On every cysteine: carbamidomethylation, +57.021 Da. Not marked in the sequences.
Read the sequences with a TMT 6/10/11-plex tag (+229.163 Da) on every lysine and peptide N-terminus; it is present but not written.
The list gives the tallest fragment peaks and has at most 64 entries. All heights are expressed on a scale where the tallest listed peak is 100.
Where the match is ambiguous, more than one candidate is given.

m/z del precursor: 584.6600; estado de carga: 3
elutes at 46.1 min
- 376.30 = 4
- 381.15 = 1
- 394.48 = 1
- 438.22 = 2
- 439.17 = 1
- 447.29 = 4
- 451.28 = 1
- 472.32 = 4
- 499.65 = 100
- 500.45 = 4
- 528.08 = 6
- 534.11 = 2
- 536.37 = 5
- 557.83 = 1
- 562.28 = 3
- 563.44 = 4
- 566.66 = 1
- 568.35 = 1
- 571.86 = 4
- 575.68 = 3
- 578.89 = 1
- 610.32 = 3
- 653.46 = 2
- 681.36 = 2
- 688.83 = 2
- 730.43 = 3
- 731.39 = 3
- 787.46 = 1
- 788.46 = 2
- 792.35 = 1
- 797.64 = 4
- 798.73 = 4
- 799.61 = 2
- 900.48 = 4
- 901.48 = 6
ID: ERAEVEQAYAK
Estimated confidence: 0.99
Chemical formula: C71[13C]8H128N18[15N]2O24
Calculated monoisotopic mass: 1750.9619 Da
Mass error: -2.2 ppm
Explained intensity: 14%
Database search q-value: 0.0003
Protein: Cdc42-interacting protein 4 (Trip10, Q8CJ53)
Location: 34-44
Species: Mus musculus
Measured neutral mass: 1750.958 Da
Order taken from the database: E1-E6
Fragment assignments: 376.30 (y1); 447.29 (y2); 472.32 (b6^2); 536.37 (b7^2); 571.86 (b8^2); 610.32 (y3); 653.46 (b9^2)

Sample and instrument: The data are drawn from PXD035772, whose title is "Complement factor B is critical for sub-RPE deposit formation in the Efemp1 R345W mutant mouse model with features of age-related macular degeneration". Material from Mus musculus was analysed. Peptides were produced with trypsin as the protease. Instrument: Orbitrap Fusion Lumos; fragmentation: CID. Fragment tolerance: 0.5 m/z.